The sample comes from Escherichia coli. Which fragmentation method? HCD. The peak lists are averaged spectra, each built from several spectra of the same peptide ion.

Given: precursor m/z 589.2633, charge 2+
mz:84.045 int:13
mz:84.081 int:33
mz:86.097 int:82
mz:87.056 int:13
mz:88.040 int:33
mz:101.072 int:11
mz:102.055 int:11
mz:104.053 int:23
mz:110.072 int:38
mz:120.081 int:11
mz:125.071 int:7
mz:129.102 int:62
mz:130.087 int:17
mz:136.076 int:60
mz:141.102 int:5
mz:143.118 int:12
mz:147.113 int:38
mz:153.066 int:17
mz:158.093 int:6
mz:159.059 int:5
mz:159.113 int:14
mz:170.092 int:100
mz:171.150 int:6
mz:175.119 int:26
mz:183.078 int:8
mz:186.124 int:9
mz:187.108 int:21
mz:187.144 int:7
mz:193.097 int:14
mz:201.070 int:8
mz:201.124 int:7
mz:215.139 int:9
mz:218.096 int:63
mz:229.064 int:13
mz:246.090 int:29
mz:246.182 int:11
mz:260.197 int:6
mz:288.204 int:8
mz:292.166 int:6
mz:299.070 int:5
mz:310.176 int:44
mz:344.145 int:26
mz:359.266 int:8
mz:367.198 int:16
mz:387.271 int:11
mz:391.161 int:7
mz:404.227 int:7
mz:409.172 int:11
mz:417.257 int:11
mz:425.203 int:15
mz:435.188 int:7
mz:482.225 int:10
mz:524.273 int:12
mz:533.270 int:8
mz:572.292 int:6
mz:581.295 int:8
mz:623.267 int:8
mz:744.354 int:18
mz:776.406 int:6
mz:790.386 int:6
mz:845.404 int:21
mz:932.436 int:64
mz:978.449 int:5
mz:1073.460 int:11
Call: NMSTY(+57.02)VDYK (99%)
Modifications: carbamidomethylation on Y5
Residues the ladder does not order: N1-M2
Fragment ions: immonium K-NH3 (84.081), a1 (87.056), immonium D (88.040), immonium M (104.053), y1-H2O (129.102), y1-NH3 (130.087), immonium Y (136.076), y1 (147.113), a2 (218.096), b2-NH3 (229.064), b2 (246.090), y2-H2O (292.166), y2 (310.176), int(STY(+57.02)-H2O) (391.161), int(STY(+57.02)) (409.172), y3 (425.203), int(Y(+57.02)VD) (435.188), y4 (524.273), y5 (744.354), y6 (845.404), y7 (932.436)